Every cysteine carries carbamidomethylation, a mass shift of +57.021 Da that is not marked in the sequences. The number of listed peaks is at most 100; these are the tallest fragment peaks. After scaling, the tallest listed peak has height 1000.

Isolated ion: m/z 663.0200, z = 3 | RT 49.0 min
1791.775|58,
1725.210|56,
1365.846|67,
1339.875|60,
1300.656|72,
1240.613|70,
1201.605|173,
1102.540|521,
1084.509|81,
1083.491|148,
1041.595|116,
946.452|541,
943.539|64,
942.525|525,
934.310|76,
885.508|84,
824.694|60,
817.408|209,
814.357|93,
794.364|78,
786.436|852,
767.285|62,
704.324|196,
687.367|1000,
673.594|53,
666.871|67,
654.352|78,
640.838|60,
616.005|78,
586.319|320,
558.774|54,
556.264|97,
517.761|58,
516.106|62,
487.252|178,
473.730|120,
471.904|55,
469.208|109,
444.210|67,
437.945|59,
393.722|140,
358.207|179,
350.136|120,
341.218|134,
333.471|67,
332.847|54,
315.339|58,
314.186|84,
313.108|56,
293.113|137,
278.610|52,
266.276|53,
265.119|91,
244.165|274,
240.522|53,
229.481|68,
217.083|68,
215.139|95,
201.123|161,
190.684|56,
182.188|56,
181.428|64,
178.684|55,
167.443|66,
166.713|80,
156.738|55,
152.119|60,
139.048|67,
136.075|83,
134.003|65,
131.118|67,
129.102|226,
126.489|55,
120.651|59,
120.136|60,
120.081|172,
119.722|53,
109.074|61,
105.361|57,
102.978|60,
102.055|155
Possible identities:
  DFKPSEIEVGVVTVENPK (0.99)
Modified residues: none; Molecular formula: C89H143N21O30; Monoisotopic mass: 1986.0310 Da; Intensity explained: 61%; Taxon: Homo sapiens; Neutral mass: 1986.038 Da
Peak identities: 102.055 -> immonium E | 120.081 -> immonium F | 129.102 -> y1-H2O+ | 201.123 -> int(VT) | 217.083 -> int(SE) | 244.165 -> y2+ | 358.207 -> y3+ | 393.722 -> y7++ | 444.210 -> int(TVEN) | 473.730 -> b8++ | 487.252 -> y4+ | 556.264 -> int(PSEIE) | 586.319 -> y5+ | 687.367 -> y6+ | 704.324 -> b6+ | 786.436 -> y7+ | 817.408 -> b7+ | 885.508 -> y8+ | 942.525 -> y9+ | 946.452 -> b8+ | 1041.595 -> y10+ | 1102.540 -> b10+ | 1201.605 -> b11+

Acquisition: Source species: Homo sapiens. Sample details: clinical group: histologically normal; time: adult; material: lung; extract: basic reversed-phase peptide fractionation; method: basic reversed-phase fractionation, LTQ Orbitrap Velos; fraction: 05. The method of fragmentation was HCD.